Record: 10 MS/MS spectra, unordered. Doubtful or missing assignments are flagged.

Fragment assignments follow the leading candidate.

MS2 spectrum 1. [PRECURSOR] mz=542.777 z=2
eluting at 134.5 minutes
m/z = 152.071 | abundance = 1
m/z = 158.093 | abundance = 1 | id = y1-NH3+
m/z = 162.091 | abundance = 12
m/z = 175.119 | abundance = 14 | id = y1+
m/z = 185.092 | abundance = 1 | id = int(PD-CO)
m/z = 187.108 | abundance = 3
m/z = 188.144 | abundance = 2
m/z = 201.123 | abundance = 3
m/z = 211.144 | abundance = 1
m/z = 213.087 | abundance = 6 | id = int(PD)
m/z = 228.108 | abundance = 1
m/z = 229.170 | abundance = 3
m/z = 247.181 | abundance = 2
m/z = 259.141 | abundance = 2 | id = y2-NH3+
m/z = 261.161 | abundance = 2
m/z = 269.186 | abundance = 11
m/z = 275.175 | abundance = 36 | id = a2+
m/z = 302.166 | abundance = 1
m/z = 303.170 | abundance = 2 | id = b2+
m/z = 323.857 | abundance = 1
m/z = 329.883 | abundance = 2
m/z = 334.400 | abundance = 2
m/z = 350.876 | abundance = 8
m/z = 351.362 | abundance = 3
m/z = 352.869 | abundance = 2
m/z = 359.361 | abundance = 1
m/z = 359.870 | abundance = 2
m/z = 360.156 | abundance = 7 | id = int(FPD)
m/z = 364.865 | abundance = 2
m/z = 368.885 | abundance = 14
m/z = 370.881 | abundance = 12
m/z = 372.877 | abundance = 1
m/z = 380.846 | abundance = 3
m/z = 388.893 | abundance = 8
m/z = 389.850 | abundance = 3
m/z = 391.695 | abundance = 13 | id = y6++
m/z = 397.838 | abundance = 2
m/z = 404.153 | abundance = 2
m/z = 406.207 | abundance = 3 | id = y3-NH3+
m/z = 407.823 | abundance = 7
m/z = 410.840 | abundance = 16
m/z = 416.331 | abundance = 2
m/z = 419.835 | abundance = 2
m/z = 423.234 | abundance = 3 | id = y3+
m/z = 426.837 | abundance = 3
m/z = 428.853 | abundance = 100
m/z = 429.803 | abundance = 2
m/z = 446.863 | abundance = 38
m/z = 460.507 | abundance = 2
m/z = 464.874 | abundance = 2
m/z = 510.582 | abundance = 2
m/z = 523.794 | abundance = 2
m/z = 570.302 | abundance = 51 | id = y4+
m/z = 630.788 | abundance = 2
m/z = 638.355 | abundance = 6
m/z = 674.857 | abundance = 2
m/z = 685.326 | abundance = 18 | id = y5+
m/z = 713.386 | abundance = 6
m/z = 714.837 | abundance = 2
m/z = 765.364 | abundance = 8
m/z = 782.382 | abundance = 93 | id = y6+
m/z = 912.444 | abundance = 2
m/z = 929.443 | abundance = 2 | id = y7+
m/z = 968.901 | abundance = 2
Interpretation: [Acetyl]-LFPDFFTR [high]

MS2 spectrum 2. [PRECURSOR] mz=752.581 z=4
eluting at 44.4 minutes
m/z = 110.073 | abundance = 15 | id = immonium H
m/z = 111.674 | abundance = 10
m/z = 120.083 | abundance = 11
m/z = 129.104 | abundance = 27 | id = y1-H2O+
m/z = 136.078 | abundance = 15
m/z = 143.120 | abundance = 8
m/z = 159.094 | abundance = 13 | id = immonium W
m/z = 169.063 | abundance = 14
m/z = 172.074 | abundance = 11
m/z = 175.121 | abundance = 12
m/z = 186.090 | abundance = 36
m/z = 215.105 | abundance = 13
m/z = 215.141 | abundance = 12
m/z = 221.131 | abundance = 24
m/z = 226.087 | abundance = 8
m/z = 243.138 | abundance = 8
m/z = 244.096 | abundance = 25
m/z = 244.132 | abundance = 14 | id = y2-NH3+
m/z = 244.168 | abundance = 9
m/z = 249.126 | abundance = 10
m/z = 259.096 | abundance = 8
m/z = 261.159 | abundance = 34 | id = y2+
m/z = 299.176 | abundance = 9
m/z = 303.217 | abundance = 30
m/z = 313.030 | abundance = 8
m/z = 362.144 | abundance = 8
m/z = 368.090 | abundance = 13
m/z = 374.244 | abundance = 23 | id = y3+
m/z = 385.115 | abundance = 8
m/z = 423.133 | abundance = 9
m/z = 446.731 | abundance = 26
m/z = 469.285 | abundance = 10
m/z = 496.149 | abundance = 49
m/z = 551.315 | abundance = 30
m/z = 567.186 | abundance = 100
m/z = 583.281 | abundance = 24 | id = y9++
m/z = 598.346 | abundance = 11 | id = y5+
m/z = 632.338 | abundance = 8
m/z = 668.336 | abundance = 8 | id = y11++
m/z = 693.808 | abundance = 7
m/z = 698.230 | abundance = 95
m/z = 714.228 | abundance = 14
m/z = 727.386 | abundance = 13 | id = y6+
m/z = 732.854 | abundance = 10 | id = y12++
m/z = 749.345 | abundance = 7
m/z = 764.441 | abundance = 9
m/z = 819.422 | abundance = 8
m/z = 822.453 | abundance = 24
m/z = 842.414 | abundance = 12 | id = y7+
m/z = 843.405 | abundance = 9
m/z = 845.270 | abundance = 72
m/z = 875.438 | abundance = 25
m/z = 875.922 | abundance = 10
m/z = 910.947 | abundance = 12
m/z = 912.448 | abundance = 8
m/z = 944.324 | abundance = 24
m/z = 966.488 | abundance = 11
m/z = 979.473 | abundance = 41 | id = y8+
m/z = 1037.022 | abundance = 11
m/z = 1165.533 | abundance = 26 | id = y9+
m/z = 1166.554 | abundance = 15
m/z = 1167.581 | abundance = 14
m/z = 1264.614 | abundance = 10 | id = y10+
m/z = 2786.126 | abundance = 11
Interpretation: AC[Carbamidomethyl]HQAM[Oxidation]MVDQANGIEAVWHDESHLNK [low]; alternatively AC[Carbamidomethyl]HQAMM[Oxidation]VDQANGIEAVWHDESHLNK [low]

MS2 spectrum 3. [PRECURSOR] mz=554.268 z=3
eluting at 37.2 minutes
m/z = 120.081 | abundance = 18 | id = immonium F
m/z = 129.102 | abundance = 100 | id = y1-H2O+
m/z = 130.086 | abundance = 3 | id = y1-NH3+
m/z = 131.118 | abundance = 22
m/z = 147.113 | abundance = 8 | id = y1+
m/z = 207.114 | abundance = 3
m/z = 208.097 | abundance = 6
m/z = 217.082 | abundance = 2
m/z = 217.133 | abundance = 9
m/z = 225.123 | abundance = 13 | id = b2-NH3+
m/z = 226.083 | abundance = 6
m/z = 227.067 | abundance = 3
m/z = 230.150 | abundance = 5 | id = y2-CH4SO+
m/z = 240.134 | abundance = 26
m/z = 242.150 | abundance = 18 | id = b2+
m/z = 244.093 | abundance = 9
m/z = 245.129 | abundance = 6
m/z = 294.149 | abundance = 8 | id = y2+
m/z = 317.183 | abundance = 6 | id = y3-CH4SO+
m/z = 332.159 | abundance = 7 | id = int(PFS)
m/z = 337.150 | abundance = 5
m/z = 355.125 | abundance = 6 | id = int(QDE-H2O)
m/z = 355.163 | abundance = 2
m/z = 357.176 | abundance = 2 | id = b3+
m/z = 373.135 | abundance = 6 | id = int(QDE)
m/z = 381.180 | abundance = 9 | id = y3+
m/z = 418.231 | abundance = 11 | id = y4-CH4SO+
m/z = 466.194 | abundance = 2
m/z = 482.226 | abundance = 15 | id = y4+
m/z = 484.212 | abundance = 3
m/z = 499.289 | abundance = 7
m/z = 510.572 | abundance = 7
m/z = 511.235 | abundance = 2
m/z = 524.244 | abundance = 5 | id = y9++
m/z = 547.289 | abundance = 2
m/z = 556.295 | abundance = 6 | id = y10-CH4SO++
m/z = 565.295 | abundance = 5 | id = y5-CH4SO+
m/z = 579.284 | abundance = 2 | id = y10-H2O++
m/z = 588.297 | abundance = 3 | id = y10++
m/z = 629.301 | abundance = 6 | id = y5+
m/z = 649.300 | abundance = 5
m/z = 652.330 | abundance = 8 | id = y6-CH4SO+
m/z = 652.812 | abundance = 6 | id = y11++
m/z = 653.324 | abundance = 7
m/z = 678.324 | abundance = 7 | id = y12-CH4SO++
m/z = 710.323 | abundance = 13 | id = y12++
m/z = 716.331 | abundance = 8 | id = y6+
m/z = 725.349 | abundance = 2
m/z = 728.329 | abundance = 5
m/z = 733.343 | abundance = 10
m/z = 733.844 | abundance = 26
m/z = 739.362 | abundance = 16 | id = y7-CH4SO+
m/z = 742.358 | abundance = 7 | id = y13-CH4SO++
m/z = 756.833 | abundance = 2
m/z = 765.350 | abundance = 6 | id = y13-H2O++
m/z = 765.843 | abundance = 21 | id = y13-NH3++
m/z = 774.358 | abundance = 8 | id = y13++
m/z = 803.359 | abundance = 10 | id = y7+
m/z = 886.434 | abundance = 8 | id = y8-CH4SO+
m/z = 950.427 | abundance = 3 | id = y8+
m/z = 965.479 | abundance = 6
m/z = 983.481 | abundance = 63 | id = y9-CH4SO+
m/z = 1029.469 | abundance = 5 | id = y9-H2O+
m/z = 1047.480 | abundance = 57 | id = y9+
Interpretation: IQDEKPFSSFTSM[Oxidation]K [high]

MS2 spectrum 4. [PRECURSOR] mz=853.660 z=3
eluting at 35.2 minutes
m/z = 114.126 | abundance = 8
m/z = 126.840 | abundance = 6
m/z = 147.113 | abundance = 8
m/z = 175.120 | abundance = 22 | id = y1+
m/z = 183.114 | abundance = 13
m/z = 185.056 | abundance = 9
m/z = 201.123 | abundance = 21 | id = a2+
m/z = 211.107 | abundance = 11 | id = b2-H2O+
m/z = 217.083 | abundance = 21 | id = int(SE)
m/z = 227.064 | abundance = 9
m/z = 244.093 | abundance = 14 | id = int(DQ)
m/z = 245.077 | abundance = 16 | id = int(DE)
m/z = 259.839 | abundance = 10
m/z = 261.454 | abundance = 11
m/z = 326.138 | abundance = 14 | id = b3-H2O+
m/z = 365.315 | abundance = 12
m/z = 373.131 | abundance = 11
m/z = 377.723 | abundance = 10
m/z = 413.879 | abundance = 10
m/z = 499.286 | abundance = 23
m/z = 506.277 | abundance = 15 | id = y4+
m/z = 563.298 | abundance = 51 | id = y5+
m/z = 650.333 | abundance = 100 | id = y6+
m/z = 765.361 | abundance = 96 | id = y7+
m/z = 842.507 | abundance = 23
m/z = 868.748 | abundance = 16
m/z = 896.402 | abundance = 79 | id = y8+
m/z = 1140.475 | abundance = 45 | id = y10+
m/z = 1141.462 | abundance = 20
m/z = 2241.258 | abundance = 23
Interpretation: EVDQDDEENSEEDEMDSGTMVR [fairly high]

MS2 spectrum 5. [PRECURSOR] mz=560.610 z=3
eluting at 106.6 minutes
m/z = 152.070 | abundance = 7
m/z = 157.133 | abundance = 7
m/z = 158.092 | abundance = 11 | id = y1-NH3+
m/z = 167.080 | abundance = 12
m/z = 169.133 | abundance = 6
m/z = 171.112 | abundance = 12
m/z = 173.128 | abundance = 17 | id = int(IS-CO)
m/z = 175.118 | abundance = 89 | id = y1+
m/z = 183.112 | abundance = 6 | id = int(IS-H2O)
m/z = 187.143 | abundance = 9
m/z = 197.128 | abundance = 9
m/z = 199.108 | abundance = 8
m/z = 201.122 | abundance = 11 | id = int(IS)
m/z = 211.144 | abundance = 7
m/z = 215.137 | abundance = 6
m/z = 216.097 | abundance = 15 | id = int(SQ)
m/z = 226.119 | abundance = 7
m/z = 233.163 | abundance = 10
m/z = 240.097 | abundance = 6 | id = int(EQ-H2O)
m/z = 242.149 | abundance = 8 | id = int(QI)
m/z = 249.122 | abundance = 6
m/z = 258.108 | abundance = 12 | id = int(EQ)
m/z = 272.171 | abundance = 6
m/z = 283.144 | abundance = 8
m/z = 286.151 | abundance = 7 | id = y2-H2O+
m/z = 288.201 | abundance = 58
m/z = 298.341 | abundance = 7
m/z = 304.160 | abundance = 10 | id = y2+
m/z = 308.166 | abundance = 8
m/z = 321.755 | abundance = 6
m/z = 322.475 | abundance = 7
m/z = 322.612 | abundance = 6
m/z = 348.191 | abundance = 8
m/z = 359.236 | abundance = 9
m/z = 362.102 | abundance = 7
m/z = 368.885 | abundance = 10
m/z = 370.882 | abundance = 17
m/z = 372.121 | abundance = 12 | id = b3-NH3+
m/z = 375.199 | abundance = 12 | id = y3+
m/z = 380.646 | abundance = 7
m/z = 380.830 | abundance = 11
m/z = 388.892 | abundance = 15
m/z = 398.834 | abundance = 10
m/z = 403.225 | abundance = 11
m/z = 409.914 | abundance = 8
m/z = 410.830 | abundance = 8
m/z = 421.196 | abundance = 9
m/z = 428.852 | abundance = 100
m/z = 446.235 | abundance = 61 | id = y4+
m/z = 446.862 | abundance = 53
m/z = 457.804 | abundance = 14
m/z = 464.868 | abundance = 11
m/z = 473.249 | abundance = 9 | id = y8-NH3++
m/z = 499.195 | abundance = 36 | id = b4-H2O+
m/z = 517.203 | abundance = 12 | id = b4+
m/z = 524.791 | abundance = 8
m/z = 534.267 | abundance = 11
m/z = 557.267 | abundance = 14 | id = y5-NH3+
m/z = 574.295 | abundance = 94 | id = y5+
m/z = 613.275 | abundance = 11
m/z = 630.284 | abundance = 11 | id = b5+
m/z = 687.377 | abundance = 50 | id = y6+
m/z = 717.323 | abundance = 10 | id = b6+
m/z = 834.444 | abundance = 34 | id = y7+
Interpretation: QMEQISQFLQAAER as its M+1 isotope [medium]; alternatively QMEQISQ[Deamidated]FLQAAER [very low]

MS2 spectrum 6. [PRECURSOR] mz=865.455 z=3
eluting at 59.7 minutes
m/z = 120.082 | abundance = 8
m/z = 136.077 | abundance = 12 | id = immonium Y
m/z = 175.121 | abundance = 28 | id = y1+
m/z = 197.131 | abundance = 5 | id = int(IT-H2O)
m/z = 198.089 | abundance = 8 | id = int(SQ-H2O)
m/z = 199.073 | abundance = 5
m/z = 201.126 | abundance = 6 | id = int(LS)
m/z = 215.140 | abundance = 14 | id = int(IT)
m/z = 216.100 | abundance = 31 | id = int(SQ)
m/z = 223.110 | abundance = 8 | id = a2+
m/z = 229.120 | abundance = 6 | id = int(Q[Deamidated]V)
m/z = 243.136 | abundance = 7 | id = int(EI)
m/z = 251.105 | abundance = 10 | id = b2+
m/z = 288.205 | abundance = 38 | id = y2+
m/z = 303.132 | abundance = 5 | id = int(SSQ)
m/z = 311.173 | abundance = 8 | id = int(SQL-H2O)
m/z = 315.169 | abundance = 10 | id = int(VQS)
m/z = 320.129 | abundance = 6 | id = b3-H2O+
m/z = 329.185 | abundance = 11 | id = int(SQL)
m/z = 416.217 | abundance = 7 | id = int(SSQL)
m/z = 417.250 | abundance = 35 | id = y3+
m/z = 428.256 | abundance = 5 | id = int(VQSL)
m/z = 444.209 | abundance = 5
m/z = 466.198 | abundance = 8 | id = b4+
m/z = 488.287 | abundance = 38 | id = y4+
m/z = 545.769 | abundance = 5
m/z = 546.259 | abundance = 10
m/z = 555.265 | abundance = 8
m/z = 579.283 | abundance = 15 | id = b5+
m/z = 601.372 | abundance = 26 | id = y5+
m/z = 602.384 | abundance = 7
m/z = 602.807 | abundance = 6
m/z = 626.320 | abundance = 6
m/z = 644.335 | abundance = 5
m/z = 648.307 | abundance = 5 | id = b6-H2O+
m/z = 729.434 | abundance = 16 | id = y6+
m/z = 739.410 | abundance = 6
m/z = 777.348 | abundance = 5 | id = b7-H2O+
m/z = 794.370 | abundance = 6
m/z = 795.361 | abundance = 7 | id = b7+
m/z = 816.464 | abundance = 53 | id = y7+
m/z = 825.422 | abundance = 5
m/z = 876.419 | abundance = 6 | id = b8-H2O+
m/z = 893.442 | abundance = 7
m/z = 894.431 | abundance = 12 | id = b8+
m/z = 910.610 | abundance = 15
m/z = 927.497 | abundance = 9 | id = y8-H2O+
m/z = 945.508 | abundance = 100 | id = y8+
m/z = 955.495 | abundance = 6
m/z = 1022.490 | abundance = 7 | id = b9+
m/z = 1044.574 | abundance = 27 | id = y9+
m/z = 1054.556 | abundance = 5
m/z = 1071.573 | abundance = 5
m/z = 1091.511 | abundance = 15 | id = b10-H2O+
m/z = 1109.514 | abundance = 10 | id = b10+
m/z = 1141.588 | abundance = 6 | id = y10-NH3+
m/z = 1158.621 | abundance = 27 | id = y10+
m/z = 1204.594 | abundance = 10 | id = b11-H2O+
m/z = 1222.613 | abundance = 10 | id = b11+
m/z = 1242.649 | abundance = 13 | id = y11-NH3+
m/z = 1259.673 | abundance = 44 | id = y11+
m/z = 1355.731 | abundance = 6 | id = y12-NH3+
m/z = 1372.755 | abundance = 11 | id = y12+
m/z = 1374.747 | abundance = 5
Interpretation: YSSQLSQ[Deamidated]VQSLITNVESQLAEIR [fairly high]; alternatively YSSQLSQVQ[Deamidated]SLITNVESQLAEIR [very low]

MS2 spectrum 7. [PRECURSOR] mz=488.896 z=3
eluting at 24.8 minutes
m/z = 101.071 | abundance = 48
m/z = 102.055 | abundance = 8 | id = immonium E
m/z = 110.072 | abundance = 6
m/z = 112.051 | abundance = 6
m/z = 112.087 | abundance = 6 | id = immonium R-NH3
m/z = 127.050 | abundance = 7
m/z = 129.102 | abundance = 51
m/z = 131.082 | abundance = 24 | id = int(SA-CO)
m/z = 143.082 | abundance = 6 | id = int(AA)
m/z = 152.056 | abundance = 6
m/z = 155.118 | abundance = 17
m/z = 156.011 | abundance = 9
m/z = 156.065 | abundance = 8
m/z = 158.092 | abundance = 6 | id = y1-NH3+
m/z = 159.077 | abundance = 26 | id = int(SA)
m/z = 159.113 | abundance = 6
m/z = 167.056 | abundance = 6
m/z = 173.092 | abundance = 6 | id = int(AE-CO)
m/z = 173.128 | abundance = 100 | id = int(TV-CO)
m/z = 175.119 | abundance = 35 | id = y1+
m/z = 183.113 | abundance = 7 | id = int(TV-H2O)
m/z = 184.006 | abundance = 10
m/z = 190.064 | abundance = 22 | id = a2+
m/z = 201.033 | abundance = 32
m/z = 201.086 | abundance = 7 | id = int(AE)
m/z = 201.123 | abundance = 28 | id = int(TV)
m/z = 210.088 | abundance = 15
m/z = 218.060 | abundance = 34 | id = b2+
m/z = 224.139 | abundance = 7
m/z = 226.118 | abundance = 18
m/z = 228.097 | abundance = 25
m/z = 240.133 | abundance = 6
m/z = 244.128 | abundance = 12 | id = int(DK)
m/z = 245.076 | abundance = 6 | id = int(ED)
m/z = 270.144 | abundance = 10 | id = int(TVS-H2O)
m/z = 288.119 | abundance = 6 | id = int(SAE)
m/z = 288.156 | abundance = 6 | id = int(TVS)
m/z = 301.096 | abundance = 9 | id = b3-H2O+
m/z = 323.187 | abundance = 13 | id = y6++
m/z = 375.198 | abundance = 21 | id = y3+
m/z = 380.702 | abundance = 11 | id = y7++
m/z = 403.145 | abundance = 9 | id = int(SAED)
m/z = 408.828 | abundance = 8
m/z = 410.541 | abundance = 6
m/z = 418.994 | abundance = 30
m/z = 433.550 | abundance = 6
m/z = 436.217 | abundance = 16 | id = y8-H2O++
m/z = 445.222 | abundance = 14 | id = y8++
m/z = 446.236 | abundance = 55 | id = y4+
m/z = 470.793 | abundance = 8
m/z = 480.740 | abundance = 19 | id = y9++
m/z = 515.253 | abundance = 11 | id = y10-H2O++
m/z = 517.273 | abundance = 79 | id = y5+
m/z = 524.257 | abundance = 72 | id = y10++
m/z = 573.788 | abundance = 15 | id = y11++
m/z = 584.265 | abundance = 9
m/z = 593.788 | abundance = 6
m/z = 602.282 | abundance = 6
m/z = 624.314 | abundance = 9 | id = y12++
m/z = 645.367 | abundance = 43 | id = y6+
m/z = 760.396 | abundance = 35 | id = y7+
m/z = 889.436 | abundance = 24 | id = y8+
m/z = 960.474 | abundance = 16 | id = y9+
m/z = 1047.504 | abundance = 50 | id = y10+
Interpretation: GC[Carbamidomethyl]TVSAEDKAAAER [high]

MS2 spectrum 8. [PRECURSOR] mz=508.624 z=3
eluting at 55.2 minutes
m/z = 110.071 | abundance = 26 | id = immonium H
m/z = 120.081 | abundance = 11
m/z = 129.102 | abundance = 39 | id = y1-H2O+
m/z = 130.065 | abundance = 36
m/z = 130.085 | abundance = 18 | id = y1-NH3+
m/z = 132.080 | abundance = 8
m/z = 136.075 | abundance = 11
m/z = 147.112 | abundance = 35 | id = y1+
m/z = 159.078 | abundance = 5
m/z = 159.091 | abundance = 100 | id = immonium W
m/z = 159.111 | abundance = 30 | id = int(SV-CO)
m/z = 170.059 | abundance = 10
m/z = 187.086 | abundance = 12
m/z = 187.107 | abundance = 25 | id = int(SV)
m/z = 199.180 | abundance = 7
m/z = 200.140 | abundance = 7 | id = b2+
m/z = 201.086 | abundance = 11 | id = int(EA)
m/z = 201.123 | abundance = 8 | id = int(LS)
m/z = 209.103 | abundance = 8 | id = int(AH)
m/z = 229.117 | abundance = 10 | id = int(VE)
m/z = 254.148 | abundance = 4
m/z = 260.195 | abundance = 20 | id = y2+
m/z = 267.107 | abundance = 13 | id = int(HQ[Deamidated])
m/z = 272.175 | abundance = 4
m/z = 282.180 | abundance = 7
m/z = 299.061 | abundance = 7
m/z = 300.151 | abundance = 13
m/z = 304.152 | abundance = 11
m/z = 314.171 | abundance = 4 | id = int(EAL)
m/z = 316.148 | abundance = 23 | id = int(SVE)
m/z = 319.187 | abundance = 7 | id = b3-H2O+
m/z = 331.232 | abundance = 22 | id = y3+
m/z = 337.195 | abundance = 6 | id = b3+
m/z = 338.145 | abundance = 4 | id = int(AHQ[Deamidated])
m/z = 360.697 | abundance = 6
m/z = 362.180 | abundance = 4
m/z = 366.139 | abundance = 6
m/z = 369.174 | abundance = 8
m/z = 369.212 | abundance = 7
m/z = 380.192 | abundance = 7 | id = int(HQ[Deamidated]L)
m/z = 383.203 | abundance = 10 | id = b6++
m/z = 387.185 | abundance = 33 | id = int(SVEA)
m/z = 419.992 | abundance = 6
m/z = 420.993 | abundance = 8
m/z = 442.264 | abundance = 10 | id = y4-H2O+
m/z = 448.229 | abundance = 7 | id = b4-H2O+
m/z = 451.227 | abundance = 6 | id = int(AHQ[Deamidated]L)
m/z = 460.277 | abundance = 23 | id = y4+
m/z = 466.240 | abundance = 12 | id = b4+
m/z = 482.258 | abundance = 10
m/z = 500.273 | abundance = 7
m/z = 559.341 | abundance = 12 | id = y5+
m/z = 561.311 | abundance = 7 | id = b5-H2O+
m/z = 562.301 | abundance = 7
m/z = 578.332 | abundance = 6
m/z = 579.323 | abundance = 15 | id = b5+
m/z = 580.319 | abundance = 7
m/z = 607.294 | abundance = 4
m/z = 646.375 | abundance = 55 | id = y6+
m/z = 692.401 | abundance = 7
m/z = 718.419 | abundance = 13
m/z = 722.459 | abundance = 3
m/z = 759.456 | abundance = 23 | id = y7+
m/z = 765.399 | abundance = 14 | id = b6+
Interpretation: KAHQ[Deamidated]LWLSVEALK [high]

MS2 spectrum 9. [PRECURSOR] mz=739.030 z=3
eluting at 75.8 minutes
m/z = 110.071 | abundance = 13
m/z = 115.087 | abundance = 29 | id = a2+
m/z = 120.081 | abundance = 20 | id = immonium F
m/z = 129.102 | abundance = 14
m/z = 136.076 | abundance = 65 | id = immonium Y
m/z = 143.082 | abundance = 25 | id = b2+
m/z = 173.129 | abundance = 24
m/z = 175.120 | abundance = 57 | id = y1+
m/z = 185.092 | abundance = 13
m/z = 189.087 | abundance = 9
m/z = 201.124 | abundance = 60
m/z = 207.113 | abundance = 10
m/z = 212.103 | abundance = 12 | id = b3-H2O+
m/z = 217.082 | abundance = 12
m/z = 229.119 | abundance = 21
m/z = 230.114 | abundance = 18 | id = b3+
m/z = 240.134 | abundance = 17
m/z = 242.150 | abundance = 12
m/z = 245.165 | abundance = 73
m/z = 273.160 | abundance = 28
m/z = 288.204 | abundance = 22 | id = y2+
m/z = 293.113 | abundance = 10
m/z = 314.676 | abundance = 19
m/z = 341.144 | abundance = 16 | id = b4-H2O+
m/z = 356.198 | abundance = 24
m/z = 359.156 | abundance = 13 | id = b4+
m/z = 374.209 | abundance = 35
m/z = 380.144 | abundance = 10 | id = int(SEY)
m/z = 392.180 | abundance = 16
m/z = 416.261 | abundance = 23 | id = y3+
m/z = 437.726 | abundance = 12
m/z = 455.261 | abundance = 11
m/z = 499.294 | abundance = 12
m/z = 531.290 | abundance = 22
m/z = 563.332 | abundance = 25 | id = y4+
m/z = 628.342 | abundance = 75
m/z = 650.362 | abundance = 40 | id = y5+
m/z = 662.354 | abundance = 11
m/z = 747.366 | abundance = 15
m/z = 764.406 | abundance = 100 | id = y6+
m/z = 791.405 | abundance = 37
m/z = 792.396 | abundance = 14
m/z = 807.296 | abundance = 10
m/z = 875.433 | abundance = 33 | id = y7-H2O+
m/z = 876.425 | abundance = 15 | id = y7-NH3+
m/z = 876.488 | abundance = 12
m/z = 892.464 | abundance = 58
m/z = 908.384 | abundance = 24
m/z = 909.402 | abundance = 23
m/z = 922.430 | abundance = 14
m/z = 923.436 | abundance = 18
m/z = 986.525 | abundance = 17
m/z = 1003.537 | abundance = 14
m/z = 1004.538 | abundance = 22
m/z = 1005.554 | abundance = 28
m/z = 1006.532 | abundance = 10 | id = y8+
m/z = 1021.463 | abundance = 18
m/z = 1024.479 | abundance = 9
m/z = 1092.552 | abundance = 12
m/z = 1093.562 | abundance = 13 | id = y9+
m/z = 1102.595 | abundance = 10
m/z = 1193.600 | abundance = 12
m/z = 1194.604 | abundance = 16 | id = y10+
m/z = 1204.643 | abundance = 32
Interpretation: AASEYEKEITSLQ[Deamidated]NSFQLR [medium]; alternatively AASEYEKEITSLQNSFQLR as its M+1 isotope [very low]

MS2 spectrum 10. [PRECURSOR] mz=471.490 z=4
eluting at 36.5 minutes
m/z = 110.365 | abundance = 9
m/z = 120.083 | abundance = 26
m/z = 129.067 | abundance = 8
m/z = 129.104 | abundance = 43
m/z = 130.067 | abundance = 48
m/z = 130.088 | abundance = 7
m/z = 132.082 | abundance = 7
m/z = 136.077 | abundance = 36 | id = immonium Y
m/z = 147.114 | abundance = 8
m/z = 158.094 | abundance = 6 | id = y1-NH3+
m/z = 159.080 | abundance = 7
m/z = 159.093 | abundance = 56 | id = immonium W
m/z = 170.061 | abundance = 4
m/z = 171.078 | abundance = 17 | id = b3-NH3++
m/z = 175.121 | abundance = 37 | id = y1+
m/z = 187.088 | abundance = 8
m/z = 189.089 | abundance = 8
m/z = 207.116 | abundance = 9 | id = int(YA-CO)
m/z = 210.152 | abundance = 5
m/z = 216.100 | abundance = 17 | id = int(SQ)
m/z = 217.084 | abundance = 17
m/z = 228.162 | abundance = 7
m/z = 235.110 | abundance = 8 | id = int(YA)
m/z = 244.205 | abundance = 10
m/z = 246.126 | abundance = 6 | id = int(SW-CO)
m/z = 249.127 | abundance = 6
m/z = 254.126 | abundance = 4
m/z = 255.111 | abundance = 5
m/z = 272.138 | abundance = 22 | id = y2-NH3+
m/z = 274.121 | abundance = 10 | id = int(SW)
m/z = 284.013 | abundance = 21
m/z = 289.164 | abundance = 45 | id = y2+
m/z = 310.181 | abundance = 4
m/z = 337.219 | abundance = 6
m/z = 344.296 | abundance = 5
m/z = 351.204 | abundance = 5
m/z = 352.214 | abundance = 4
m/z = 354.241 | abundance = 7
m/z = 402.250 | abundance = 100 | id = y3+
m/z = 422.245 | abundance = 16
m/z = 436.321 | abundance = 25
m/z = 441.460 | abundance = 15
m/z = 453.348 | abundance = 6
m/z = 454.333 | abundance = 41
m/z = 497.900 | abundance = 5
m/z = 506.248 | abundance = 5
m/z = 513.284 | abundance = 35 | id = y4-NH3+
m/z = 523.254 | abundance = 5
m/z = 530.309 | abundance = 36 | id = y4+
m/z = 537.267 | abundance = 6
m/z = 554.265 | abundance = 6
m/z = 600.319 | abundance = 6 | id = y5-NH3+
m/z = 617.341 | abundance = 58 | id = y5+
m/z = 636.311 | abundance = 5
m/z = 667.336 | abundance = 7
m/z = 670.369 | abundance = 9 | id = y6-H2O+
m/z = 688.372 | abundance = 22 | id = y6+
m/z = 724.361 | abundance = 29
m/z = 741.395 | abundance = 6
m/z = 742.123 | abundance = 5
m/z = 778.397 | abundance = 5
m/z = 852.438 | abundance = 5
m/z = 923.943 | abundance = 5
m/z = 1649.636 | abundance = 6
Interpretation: KDNMKYASWAASQINR [fairly high]

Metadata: Derived from Homo sapiens. The proteins were cleaved with trypsin. Fragmented using HCD.